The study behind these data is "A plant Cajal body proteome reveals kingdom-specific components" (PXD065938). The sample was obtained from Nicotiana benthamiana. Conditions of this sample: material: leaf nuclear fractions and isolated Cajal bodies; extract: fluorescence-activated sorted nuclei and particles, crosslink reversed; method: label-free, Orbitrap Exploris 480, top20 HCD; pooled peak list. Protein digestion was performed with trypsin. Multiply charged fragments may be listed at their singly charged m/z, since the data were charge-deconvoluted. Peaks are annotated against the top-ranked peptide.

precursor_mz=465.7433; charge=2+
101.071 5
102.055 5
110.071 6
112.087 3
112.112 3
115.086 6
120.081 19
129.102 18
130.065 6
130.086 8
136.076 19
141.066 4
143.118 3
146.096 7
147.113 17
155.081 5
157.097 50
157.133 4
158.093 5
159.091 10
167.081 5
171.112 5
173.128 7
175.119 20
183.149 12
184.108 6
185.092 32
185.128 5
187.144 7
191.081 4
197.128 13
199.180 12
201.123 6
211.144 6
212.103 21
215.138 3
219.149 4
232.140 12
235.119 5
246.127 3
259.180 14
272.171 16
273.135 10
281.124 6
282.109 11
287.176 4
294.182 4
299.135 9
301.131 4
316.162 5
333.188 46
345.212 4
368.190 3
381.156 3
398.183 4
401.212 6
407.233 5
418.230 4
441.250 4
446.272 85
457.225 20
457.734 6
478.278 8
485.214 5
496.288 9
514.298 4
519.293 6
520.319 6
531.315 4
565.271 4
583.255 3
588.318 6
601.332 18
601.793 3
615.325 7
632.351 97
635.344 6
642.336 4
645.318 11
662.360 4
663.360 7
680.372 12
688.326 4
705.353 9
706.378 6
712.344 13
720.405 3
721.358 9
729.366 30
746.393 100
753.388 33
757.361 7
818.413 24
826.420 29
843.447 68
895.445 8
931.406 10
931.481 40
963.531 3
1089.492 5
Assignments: 746.393 is y6, 632.351 is y5, 446.272 is y4, 843.447 is y7, 157.097 is a2, 333.188 is y3, 185.092 is b2, 729.366 is y6-NH3, 826.420 is y7-NH3, 212.103 is PN internal, 457.225 is precursor-NH3++, 175.119 is y1, 197.128 is LT-H2O internal, 232.140 is y2, 282.109 is b3-NH3, 273.135 is NW-CO internal, 159.091 is imm. W, 299.135 is b3, 187.144 is LT-CO internal, 615.325 is y5-NH3, 281.124 is b3-H2O, 184.108 is PN-CO internal, 485.214 is b4, 158.093 is y1-NH3, 167.081 is b2-H2O, 316.162 is y3-NH3, 398.183 is PNW internal, 301.131 is NW internal, 215.138 is LT internal, 112.087 is imm. R-NH3
Candidates: {"SPNWLTGR": "99%"}
Mods: none
Elemental formula: C41H63N13O12
Precursor mass error: +0.1 ppm
Protein match: Protein KAKU4 (LOC107765639, A0A1S3XIJ4)
Precursor neutral mass: 929.472 Da